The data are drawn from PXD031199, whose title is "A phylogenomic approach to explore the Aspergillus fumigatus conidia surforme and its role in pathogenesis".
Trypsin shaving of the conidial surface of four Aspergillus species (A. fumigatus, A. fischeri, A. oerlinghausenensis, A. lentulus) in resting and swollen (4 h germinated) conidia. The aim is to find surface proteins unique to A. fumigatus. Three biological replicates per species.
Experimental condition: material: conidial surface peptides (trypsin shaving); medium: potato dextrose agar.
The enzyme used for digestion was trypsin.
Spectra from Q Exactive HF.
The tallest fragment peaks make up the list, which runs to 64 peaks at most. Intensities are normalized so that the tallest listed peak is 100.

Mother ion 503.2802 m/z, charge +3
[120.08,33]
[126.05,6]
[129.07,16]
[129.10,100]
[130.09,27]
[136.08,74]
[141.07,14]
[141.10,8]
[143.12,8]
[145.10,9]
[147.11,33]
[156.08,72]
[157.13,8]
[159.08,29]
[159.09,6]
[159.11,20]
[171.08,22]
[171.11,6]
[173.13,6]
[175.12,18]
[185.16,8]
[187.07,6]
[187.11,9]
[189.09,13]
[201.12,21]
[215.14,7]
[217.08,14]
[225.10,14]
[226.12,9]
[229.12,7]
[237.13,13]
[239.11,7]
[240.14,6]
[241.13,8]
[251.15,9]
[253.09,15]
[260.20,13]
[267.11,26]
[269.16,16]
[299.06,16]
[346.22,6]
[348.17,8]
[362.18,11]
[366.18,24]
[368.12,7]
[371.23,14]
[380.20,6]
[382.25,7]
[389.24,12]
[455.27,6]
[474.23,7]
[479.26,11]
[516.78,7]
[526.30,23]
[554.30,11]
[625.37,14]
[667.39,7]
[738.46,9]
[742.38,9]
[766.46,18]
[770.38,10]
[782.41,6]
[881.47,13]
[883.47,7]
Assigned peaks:
y(1)	147.11
y(2)	260.20
y(3)	389.24
y(4)	526.30
y(5)	625.37
y(6)	738.46
b(2)	217.08
b(4)	474.23
b(7)	770.38
b(8)	883.47
y(1)-H2O	129.10
y(1)-NH3	130.09
y(3)-H2O	371.23
a(2)	189.09
a(7)	742.38
Suggested sequence: TDTRPQAIVHELK
Chance of being right: 0.99
Modified residues: none
Monoisotopic mass: 1506.8154 Da
Intensity explained: 30%
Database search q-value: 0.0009
Neutral mass: 1506.819 Da
Termini: one end was not made by the enzyme